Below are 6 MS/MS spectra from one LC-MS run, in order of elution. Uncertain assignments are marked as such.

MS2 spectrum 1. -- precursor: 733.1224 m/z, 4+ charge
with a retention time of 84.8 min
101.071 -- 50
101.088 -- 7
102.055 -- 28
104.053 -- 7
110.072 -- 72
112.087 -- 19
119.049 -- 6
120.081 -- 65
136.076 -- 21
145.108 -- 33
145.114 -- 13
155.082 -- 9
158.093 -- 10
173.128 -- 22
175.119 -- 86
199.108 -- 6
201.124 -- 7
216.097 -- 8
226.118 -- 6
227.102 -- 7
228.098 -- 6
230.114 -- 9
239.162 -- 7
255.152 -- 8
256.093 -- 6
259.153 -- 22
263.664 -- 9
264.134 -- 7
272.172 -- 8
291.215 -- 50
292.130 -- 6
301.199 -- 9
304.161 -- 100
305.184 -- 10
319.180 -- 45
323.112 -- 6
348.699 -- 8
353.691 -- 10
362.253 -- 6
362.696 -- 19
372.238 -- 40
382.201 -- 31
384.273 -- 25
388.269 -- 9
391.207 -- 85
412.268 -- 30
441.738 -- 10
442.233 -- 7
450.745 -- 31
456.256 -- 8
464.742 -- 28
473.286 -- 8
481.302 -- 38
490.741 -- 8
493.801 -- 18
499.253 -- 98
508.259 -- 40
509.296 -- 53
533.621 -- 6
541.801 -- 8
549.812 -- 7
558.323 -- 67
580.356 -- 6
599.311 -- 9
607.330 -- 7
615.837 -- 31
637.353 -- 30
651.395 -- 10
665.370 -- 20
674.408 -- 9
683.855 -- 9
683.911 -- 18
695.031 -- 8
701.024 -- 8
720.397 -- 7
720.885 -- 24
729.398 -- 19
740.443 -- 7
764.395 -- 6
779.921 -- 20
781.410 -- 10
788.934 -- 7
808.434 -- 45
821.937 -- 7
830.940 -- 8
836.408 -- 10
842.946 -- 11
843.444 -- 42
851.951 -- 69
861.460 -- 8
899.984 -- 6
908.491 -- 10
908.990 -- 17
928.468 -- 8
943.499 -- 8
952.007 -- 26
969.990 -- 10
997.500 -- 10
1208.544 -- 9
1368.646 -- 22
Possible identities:
1) (itraq4)-NLHQSGFSLSGTQVDEGVRSAS(ph)K(itraq4)R isolated at M+1 [55%]
2) (itraq4)-NLHQSGFSLSGTQVDEGVRS(ph)ASK(itraq4)R isolated at M+1 [45%]
From protein: Dihydropyrimidinase-related protein 3 (Dpysl3, Q62188) | Taxon: Mus musculus
Interpreted peaks (best match): imm Q at 101.07, imm E at 102.06, imm H at 110.07, imm R-17 at 112.09, imm F at 120.08, whole tag at 145.11, y1-17 at 158.09, int. SL-28 at 173.13, y1 at 175.12, int. SL at 201.12, int. QS at 216.10, int. TQ at 230.11, b3^2+ at 255.15, b1 at 259.15, int. SGF at 292.13, b4^2+ at 319.18, b5-18^2+ at 353.69, b5^2+ at 362.70, b2 at 372.24, b6-18^2+ at 382.20, b6^2+ at 391.21, b7^2+ at 464.74, a3 at 481.30, y8-98^2+ at 493.80, b8-18^2+ at 499.25, b8^2+ at 508.26, b3 at 509.30, y9-98^2+ at 558.32, b10-18^2+ at 599.31, y10-98^2+ at 615.84, b4 at 637.35, y11-98^2+ at 665.37, y5-98 at 674.41, y12-98^2+ at 729.40, y13-98^2+ at 779.92, b6 at 781.41, y14-98^2+ at 808.43, y15-98^2+ at 851.95, y16-98^2+ at 908.49, y16-98^2+ isotope at 908.99, b7 at 928.47, y17-98^2+ at 952.01, b8-18 at 997.50

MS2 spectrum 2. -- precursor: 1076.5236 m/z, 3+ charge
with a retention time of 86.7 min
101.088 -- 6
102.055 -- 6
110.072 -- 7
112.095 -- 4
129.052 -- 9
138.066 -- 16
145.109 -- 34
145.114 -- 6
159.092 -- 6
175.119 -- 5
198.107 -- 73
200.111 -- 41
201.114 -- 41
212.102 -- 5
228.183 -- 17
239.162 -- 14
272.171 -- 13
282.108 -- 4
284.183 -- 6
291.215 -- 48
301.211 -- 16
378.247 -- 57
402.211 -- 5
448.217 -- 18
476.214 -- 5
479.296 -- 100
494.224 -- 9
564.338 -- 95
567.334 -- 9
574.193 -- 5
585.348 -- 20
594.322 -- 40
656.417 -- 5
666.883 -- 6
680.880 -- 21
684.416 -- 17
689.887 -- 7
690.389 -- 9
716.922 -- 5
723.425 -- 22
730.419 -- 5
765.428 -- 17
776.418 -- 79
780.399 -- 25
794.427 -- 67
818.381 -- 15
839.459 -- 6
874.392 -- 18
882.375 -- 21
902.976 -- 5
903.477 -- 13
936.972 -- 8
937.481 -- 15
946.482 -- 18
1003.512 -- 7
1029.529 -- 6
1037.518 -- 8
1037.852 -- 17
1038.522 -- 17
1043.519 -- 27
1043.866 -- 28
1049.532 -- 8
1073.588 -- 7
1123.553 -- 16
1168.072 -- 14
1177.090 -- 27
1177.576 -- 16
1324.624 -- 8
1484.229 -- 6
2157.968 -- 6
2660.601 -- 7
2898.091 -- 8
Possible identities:
1) (itraq4)-RPPS(ph)PDPNTK(itraq4)VSEEAESQQWDTSK(itraq4) isolated at M+2 [90%]
2) (itraq4)-RPPSPDPNT(ph)K(itraq4)VSEEAESQQWDTSK(itraq4) isolated at M+2 [10%]
Chemical formula: C126[13C]9H214N36[15N]3O50P | Matched intensity: 46% | Bond coverage: 8 of 23 | From protein: Spectrin beta chain, non-erythrocytic 1 (Sptbn1, Q62261) | Taxon: Mus musculus | Residues the ladder does not order: P2-D6, P7-E16, S17-Q19
Interpreted peaks (best match): imm E at 102.06, whole tag at 145.11, imm W at 159.09, y1 at 291.22, b1 at 301.21, y2 at 378.25, y3 at 479.30, b4-98 at 564.34, int. PPS(ph)PD at 574.19, int. PNTK(itraq4) at 585.35, y4 at 594.32, b10-98^2+ at 680.88, int. PNTK(itraq4)V at 684.42, b11-98^2+ at 730.42, b6-98 at 776.42, y5 at 780.40, b6 at 874.39, b14-98^2+ at 902.98, b14-98^2+ isotope at 903.48, y8 at 1123.55, y18-17^2+ at 1168.07

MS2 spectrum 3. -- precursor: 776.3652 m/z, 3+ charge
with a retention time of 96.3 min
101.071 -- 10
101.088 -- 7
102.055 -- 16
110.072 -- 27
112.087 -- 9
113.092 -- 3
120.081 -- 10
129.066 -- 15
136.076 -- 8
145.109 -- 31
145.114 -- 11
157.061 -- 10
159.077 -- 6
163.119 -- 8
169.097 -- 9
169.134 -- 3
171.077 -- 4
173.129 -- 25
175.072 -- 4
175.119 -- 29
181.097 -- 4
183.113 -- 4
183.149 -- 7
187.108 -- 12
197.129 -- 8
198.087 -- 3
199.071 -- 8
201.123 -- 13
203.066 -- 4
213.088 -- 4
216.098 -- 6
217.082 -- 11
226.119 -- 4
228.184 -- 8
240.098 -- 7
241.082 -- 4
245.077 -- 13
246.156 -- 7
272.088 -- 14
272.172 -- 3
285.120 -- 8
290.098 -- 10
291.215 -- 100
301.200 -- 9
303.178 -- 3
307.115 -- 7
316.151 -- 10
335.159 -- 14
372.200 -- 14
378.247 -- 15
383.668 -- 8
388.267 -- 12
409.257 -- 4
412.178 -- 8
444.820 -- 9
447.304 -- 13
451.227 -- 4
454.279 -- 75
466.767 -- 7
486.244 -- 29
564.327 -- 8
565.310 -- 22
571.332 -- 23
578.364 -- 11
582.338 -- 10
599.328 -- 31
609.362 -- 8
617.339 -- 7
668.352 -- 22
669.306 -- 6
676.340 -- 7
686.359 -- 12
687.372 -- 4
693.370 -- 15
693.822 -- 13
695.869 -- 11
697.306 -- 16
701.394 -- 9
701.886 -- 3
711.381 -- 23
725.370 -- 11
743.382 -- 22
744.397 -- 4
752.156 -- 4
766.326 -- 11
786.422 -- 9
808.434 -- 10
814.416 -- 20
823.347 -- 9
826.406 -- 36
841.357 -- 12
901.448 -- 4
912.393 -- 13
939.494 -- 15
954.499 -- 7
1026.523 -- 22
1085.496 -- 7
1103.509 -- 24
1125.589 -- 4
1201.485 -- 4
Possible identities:
1) (itraq4)-TGS(ph)NISGASSDVSLDEQYK(itraq4) isolated at M+1 [99%]
Chemical formula: C88[13C]6H153N24[15N]2O40P | Matched intensity: 62% | Bond coverage: 13 of 18 | From protein: Oxysterol-binding protein 1 (Osbp, Q3B7Z2) | Taxon: Mus musculus | Residues the ladder does not order: S3-I5, S6-G7, S9-D11
Interpreted peaks: imm Q at 101.07, imm E at 102.06, int. GA at 129.07, imm Y at 136.08, whole tag at 145.11, int. SS-18 at 157.06, int. AS at 159.08, int. VS-18 at 169.10, int. IS-28 at 173.13, int. SS at 175.07, int. IS-18 at 183.11, int. VS at 187.11, int. SGA-18 at 198.09, int. IS at 201.12, int. SD at 203.07, int. SGA at 216.10, int. DE-28 at 217.08, int. DE at 245.08, b1 at 246.16, int. SSD-18 at 272.09, int. SSD at 290.10, y1 at 291.22, b2 at 303.18, int. SLD at 316.15, b3-98 at 372.20, y2 at 454.28, b4-98 at 486.24, y3-18 at 564.33, y3-17 at 565.31, y3 at 582.34, b5-98 at 599.33, a5 at 669.31, b6-98 at 686.36, y4-18 at 693.37, b5 at 697.31, y4 at 711.38, b6-18 at 766.33, b8-98 at 814.42, b7-18 at 823.35, y5 at 826.41, b7 at 841.36, b9-98 at 901.45, b8 at 912.39, y6 at 939.49, y7 at 1026.52, b11-98 at 1103.51, y8 at 1125.59, b11 at 1201.49

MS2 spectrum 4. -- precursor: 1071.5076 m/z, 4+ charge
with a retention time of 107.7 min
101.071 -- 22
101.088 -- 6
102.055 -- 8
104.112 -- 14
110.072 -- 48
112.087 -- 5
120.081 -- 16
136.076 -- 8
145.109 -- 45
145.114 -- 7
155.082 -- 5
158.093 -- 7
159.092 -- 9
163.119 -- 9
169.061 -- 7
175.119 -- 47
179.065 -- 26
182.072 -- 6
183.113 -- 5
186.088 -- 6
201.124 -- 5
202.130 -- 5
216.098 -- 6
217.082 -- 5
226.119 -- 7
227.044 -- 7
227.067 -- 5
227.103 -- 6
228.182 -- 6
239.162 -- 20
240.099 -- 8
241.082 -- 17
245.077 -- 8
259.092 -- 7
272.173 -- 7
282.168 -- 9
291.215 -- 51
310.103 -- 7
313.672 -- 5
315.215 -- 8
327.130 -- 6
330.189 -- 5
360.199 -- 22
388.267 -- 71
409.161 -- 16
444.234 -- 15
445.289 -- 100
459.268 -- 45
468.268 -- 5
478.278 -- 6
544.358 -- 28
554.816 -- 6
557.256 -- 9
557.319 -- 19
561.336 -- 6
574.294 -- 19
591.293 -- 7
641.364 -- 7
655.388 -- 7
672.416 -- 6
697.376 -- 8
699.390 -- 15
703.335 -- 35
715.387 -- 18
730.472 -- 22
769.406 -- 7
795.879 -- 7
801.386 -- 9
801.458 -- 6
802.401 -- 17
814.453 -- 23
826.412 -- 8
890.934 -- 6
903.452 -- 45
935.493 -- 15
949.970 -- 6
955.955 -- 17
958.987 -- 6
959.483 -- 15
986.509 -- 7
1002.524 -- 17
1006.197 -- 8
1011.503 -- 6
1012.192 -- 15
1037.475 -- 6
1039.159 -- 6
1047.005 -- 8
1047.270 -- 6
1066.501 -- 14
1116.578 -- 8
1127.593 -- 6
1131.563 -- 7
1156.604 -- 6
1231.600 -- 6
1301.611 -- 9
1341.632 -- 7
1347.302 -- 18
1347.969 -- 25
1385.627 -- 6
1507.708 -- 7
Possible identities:
1) (itraq4)-HSVSNGPRSDLIEDEELEDTGK(itraq4)GS(ph)EDEWEQVGPK(itraq4) isolated at M+2 [50%]
2) (itraq4)-HSVSNGPRSDLIEDEELEDT(ph)GK(itraq4)GSEDEWEQVGPK(itraq4) isolated at M+2 [40%]
From protein: Ubiquitin carboxyl-terminal hydrolase 10 (Usp10, P52479) | Taxon: Mus musculus
Interpreted peaks (best match): imm Q at 101.07, imm E at 102.06, imm H at 110.07, imm R-17 at 112.09, whole tag at 145.11, imm W at 159.09, b1 at 282.17, y1 at 291.22, y2 at 388.27, y3 at 445.29, b3 at 468.27, y4 at 544.36, b10^2+ at 591.29, y5-17 at 655.39, y5 at 672.42, y6 at 801.46, b14^2+ at 826.41, b15^2+ at 890.93, y15-98^2+ at 958.99, y15-98^2+ isotope at 959.48, parent-18^4+ at 1066.50, y8 at 1116.58, y9 at 1231.60

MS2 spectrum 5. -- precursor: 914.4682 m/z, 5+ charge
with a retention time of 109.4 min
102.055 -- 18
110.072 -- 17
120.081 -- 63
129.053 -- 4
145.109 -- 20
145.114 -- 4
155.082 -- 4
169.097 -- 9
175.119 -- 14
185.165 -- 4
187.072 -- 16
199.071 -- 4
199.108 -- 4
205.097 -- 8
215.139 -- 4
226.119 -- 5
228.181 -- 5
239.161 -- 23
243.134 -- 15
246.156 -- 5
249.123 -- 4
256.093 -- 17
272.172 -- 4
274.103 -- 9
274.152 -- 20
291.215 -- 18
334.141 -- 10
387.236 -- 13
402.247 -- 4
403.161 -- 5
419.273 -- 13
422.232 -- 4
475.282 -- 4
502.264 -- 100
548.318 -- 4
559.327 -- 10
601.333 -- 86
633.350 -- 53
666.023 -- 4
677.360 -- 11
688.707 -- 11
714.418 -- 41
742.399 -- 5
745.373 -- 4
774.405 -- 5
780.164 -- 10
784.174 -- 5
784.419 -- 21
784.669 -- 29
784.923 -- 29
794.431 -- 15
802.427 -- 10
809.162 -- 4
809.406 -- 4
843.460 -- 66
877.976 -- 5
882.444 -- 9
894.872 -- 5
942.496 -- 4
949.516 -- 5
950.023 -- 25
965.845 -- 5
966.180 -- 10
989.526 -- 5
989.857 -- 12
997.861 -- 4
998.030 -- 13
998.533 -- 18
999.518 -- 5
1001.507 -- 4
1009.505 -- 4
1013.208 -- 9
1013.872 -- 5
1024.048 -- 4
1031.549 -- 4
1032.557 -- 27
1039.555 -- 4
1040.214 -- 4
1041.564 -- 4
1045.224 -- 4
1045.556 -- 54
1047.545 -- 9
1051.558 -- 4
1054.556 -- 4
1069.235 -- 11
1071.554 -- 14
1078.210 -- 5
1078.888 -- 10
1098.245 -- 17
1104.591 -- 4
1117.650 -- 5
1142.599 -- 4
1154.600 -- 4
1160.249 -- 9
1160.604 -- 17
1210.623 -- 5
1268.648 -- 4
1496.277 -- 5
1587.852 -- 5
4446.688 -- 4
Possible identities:
1) (itraq4)-EIDVLEFGESAPAASK(itraq4)ENSAAPS(ph)PGRPQSASPAK(itraq4)EEQK(itraq4) isolated at M+2 [50%]
2) (itraq4)-EIDVLEFGESAPAASK(itraq4)ENS(ph)AAPSPGRPQSASPAK(itraq4)EEQK(itraq4) isolated at M+2 [20%]
3) (itraq4)-EIDVLEFGES(ph)APAASK(itraq4)ENSAAPSPGRPQSASPAK(itraq4)EEQK(itraq4) isolated at M+2 [20%]
4) (itraq4)-EIDVLEFGESAPAAS(ph)K(itraq4)ENSAAPSPGRPQSASPAK(itraq4)EEQK(itraq4) isolated at M+2 [5%]
From protein: Paralemmin-1 (Palm, Q9Z0P4) | Taxon: Mus musculus
Interpreted peaks (best match): imm E at 102.06, imm F at 120.08, whole tag at 145.11, int. PG at 155.08, int. AP at 169.10, int. GE at 187.07, int. FG at 205.10, int. LE-28 at 215.14, int. PQ at 226.12, int. LE at 243.13, a1 at 246.16, int. GES-18 at 256.09, int. GES at 274.10, b1 at 274.15, y1 at 291.22, int. EFG at 334.14, b2 at 387.24, y2-17 at 402.25, y2 at 419.27, y5^2+ at 475.28, b3 at 502.26, y3 at 548.32, y7^2+ at 559.33, b4 at 601.33, y15^3+ at 633.35, y4 at 677.36, b5 at 714.42, y12^2+ at 794.43, b6 at 843.46, y15^2+ at 949.52, y15^2+ isotope at 950.02, y17-98^2+ at 1032.56, b8 at 1047.55, y27^3+ at 1078.21, y7 at 1117.65, y22-98^2+ at 1268.65, y12 at 1587.85

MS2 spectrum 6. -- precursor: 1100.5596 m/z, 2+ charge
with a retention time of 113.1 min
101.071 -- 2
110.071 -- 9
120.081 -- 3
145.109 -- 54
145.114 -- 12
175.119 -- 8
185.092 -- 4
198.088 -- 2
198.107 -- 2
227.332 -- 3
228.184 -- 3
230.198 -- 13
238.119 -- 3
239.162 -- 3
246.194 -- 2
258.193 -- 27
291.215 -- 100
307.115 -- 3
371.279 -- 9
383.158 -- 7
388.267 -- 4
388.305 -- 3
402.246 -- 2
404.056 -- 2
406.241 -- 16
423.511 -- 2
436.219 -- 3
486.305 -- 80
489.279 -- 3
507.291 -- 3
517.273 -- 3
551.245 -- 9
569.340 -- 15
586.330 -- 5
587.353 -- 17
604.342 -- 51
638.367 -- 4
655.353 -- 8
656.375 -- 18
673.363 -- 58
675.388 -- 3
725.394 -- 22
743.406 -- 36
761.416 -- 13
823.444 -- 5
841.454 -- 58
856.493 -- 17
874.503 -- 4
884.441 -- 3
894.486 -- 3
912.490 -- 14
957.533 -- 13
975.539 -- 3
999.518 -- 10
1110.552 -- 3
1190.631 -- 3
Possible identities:
1) (itraq4)-ILDTSSLTQSAPAS(ph)PTN(deam)K(itraq4) [90%]
Chemical formula: C85[13C]6H155N22[15N]2O36P | Matched intensity: 82% | Bond coverage: 12 of 17 | From protein: Regulatory-associated protein of mTOR (Rptor, Q8K4Q0) | Taxon: Mus musculus | Residues the ladder does not order: Q9-S10, A11-S14
Interpreted peaks: imm Q at 101.07, whole tag at 145.11, a1 at 230.20, b1 at 258.19, y1 at 291.22, b2 at 371.28, y2 at 406.24, b3 at 486.31, y3-18 at 489.28, y3 at 507.29, b4-18 at 569.34, y4-18 at 586.33, b4 at 587.35, y4 at 604.34, b5-18 at 656.38, y5-98 at 673.36, b6-18 at 743.41, b6 at 761.42, y7-98 at 841.45, b7-18 at 856.49, b7 at 874.50, y8-98 at 912.49, b8-18 at 957.53, b8 at 975.54, y9-98 at 999.52, b10 at 1190.63

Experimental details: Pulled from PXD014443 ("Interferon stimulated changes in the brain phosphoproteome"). Sample: Mus musculus. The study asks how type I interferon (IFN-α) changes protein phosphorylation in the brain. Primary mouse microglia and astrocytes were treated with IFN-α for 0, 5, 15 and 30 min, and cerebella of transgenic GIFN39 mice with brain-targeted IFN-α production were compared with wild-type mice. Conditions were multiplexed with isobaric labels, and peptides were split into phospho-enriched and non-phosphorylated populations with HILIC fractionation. Experimental condition: material: primary astrocytes; extract: singly phosphorylated peptides; fraction: 2. The protein sample was treated with trypsin for digestion. The mass spectrometer used for acquisition was Q Exactive.